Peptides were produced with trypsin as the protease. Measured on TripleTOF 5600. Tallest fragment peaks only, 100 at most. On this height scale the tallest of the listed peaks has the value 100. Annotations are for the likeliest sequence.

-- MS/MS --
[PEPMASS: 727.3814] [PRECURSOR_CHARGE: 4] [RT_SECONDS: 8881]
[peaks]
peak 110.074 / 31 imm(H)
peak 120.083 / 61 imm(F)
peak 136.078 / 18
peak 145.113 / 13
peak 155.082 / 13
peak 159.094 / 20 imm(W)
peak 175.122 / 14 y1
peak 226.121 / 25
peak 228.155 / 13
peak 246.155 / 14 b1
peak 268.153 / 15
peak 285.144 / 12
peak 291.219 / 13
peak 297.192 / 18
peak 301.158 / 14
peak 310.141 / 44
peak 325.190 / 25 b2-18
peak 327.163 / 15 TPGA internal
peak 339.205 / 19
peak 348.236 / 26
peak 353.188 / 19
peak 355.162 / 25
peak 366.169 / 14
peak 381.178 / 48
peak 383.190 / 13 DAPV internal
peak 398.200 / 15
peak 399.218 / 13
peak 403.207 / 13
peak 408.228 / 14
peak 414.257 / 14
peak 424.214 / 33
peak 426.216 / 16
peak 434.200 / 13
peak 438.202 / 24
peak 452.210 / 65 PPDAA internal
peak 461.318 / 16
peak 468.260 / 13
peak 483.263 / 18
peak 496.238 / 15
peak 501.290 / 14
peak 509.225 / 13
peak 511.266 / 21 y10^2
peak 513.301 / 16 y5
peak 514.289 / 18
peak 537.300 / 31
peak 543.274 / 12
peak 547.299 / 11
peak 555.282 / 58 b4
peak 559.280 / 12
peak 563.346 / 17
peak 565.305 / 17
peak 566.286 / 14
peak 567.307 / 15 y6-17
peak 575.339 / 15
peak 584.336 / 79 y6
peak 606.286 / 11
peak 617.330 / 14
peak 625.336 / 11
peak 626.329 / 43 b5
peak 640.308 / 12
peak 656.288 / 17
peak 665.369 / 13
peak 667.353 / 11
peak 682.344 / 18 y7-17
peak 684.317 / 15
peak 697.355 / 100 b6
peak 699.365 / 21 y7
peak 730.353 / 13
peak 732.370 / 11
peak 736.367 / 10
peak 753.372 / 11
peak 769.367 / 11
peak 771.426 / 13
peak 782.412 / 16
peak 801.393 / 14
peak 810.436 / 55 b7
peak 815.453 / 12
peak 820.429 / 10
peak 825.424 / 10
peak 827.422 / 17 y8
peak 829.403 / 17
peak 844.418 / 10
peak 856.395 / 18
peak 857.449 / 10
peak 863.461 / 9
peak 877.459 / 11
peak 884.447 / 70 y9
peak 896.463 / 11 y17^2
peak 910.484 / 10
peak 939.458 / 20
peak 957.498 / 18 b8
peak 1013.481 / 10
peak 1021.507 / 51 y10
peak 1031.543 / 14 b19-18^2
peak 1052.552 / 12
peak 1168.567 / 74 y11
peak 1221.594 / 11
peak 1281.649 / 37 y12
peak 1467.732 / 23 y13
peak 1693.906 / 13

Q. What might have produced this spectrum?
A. [+144.1021]-TPPDAALFGTPGAVWIFHGQDAPVAAR
Confidence in the match: near certain

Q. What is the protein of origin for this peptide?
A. Riboflavin biosynthesis protein RibD (ribD, A0A2W1KU00), residues 231 to 257.

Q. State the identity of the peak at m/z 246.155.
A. Assignment for m/z 246.155: b1, i.e. the first residue (T), charge 1+.